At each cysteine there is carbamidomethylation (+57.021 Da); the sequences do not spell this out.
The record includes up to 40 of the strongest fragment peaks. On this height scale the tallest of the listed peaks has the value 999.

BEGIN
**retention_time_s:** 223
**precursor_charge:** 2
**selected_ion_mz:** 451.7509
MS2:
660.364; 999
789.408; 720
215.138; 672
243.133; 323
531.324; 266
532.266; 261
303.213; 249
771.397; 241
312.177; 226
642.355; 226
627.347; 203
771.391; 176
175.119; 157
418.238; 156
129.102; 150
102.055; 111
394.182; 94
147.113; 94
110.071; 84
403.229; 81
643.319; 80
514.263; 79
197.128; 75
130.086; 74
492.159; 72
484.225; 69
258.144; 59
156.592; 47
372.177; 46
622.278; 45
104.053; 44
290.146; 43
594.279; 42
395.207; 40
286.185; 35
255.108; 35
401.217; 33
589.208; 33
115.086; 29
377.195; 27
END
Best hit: LEEIDRK - 95%
Mods: none
Neutral mass: 901.487 Da
Interpreted peaks: immonium E (102.055), y(1)-H2O (129.102), y(1)-NH3 (130.086), y(1) (147.113), a(2) (215.138), b(2) (243.133), y(2)-NH3 (286.185), y(2) (303.213), b(3) (372.177), y(6)²⁺ (395.207), y(3)-NH3 (401.217), y(3) (418.238), internal-EIDR (514.263), y(4) (531.324), y(5)-H2O (642.355), y(5) (660.364), y(6)-H2O (771.397), y(6) (789.408)

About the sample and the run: Proteolytic enzyme: trypsin. Source instrument: Orbitrap Fusion Lumos.